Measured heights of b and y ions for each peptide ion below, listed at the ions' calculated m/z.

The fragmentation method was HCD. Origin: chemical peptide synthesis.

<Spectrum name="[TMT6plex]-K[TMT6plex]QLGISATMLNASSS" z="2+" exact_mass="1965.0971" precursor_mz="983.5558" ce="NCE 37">
<mz>629.400 578.876 694.920 587.428 885.592 751.462 808.484 715.487 998.676 1085.708 828.571 1257.793 1156.745 193.082 844.003 1388.834 280.114</mz>
<ab>1.000 0.430 0.310 0.180 0.160 0.140 0.130 0.110 0.090 0.090 0.080 0.080 0.070 0.050 0.050 0.040 0.020</ab>
<annotation>"b8^2" "b7^2" "b9^2" "b1" "b4" "b10^2" "b11^2" "b2" "b5" "b6" "b3" "b8" "b7" "y2" "b12^2" "b9" "y3"</annotation>
</Spectrum>

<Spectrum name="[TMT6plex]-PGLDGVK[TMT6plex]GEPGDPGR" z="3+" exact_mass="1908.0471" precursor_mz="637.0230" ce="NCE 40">
<mz>329.193 175.119 790.938 612.355 656.387 598.294 384.244 497.328 669.377 768.445 563.355 591.866 649.357 232.140</mz>
<ab>1.000 0.220 0.160 0.120 0.070 0.040 0.030 0.030 0.030 0.030 0.020 0.020 0.020 0.010</ab>
<annotation>"y3" "y1" "b12^2" "b4" "b9^2" "y6" "b2" "b3" "b5" "b6" "b7^2" "b8^2" "y11^2" "y2"</annotation>
</Spectrum>

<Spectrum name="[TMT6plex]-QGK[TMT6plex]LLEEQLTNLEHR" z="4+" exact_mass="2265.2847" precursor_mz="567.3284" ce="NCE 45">
<mz>564.363 443.300 499.842 628.884 386.758 175.119 312.178 769.395 668.347 692.914 554.305 441.220 358.229 882.479 772.508 1256.761 156.593 885.592 1127.719 277.656 749.456 1010.538 334.677 998.676</mz>
<ab>1.000 0.990 0.730 0.630 0.620 0.610 0.550 0.380 0.330 0.320 0.190 0.180 0.130 0.110 0.040 0.040 0.030 0.030 0.030 0.020 0.020 0.020 0.010 0.010</ab>
<annotation>"b6^2" "b4^2" "b5^2" "b7^2" "b3^2" "y1" "y2" "y6" "y5" "b8^2" "y4" "y3" "b1" "y7" "b3" "b7" "y2^2" "b4" "b6" "y4^2" "b9^2" "y8" "y5^2" "b5"</annotation>
</Spectrum>

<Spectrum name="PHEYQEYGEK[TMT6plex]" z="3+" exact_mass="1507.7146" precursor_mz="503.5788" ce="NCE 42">
<mz>562.340 235.119 376.276 364.162 505.318 527.225 725.403 655.283 784.326 328.145 264.116 854.446</mz>
<ab>1.000 0.900 0.810 0.370 0.300 0.140 0.140 0.110 0.110 0.040 0.020 0.020</ab>
<annotation>"y3" "b2" "y1" "b3" "y2" "b4" "y4" "b5" "b6" "b5^2" "b4^2" "y5"</annotation>
</Spectrum>

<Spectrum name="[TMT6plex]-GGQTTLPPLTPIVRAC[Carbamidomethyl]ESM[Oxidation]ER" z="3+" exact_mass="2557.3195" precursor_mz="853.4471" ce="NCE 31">
<mz>787.451 175.119 674.367 886.445 1011.056 472.272 538.229 573.319 1192.611</mz>
<ab>1.000 0.400 0.400 0.400 0.200 0.100 0.100 0.100 0.100</ab>
<annotation>"b6" "y1" "b5" "y15^2" "b17^2" "b3" "y4" "b4" "b20^2"</annotation>
</Spectrum>